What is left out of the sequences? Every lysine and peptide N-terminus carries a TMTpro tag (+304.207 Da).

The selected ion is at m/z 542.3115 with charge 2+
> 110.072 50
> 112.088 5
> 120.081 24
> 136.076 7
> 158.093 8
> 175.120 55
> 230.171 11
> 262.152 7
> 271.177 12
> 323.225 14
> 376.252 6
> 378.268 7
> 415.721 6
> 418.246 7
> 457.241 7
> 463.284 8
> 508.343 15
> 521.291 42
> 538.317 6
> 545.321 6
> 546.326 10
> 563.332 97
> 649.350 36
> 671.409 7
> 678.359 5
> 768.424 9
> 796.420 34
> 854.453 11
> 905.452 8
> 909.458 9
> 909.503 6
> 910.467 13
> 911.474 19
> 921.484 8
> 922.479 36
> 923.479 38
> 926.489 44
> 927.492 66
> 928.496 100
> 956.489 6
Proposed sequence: TDFAGLR, probability 95%
Species: Mus musculus | Stretches of unproven order: F3-G5
Assignments: y5 (563.33), y1 (175.12), b2 (521.29), b5 (796.42), imm. F (120.08), y2-NH3 (271.18), a5 (768.42), y1-NH3 (158.09), a1 (378.27), b6 (909.50), y6 (678.36), imm. R-NH3 (112.09)

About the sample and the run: The sample was taken from Mus musculus. The proteins underwent trypsin digestion. Acquired on Q Exactive HF with HCD.